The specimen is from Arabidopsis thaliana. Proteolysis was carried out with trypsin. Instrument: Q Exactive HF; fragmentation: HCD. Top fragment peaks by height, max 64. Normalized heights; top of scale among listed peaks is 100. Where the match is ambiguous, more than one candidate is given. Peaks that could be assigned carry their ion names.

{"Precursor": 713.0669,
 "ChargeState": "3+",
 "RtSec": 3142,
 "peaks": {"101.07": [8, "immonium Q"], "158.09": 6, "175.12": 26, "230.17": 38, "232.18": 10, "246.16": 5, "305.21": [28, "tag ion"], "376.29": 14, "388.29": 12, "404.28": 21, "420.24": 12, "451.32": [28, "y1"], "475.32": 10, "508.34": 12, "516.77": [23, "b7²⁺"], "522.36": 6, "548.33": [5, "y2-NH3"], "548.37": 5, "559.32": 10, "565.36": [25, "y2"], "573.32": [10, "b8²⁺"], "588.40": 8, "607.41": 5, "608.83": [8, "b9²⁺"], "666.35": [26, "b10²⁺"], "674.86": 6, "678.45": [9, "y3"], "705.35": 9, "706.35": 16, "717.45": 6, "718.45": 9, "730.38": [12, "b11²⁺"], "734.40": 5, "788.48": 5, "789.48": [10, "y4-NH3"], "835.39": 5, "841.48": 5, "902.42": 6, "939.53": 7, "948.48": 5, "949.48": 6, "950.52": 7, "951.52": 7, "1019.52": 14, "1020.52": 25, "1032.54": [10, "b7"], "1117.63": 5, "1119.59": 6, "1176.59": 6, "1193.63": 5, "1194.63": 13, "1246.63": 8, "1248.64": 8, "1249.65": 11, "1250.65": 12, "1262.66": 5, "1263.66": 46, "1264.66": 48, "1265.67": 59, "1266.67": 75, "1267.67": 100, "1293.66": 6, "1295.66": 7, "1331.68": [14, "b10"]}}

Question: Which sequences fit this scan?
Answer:
- (tmtpro)-ARDEAANLADQLNK(tmtpro) | firm

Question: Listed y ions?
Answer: y1, y2 and y3.

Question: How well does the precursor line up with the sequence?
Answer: Compared with the calculated m/z (713.0668), the error amounts to +0.2 ppm.

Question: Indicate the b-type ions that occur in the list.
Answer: b7, b8, b9, b10 and b11.